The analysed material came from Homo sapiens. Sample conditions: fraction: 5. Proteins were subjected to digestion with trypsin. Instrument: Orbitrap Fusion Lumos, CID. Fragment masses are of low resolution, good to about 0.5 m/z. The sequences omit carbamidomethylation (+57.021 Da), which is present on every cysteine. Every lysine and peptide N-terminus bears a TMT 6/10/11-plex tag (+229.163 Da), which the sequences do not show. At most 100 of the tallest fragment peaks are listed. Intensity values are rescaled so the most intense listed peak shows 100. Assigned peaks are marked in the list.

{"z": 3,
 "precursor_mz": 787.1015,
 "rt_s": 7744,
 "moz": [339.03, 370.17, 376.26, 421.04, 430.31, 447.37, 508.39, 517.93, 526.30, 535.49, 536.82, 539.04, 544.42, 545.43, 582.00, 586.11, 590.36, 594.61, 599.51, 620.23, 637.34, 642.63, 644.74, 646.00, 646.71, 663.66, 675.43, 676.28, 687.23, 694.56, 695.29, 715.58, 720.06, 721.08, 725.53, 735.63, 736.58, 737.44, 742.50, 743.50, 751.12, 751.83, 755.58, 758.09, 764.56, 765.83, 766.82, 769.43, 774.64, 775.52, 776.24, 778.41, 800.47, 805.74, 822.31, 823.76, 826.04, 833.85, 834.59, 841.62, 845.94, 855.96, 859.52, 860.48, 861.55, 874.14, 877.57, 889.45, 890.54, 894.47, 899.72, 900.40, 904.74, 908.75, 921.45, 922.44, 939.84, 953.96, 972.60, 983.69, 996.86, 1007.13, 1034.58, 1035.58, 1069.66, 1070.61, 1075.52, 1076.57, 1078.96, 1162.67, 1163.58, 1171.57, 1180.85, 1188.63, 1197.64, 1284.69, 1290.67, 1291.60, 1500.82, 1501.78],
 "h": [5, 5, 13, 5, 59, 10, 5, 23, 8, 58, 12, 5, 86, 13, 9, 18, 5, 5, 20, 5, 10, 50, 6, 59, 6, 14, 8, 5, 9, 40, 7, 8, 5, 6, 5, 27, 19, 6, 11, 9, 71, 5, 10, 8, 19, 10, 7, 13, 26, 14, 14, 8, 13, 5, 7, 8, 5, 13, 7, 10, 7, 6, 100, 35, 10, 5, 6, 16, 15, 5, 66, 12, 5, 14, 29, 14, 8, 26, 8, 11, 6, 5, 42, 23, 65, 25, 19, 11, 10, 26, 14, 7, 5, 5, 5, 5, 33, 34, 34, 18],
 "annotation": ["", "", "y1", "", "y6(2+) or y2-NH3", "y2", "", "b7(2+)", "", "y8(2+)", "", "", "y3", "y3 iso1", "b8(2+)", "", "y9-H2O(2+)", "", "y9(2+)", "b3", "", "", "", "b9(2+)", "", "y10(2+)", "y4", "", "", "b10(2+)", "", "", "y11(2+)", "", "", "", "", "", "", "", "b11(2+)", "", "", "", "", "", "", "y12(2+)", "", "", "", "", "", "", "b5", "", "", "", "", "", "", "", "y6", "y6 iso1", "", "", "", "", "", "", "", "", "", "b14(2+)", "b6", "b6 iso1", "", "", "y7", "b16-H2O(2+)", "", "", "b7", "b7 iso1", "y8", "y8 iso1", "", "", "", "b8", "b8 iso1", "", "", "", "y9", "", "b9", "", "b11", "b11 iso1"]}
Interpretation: WFGSDVLQQPLPSMPAK (0.99)
Modifications: only the fixed ones
Molecular formula: C104[13C]8H173N23[15N]2O28S
Precursor error: +0.6 ppm
Intensity explained: 58%
Protein: Eukaryotic translation initiation factor 4E transporter (EIF4ENIF1, Q9NRA8)
Residues: 958-974
Taxon: Homo sapiens
Precursor neutral mass: 2358.283 Da